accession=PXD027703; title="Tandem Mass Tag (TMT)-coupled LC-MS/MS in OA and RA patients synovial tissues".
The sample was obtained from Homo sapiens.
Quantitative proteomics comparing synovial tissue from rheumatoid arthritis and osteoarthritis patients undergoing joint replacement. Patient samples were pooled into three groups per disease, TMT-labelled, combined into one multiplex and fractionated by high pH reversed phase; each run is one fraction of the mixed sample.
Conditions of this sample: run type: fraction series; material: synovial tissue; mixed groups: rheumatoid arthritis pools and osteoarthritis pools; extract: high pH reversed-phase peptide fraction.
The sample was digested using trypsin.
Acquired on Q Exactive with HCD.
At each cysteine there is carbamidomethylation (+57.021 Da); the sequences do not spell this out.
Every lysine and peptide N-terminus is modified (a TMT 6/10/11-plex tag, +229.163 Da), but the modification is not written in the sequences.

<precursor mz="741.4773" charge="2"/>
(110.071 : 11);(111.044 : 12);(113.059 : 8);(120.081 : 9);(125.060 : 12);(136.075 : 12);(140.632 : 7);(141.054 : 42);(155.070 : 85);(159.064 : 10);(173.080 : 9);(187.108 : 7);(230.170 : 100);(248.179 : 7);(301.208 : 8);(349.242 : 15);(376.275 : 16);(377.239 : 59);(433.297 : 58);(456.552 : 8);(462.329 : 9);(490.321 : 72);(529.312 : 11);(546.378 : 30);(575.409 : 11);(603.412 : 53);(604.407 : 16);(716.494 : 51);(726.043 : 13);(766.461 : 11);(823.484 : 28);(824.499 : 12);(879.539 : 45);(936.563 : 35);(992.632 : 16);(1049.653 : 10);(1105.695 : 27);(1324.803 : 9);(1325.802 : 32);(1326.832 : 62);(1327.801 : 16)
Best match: FLLYGLLGK
Certainty: very high
Explained intensity: 60%; Protein match: Tenascin-X (TNXB, P22105); Residues: 1739-1747; Species: Homo sapiens; Precursor neutral mass: 1480.940 Da; Order not shown by the fragments: none
What each peak is: cleaved tag (230.170); b2 (490.321); b1 (377.239); y2 (433.297); b3 (603.412); y5 (716.494); y6 (879.539); b6 (936.563); y3 (546.378); b5 (823.484); y7 (992.632); y1 (376.275); a1 (349.242); imm Y (136.075); a3 (575.409); b4 (766.461); b7 (1049.653); imm F (120.081); a2 (462.329)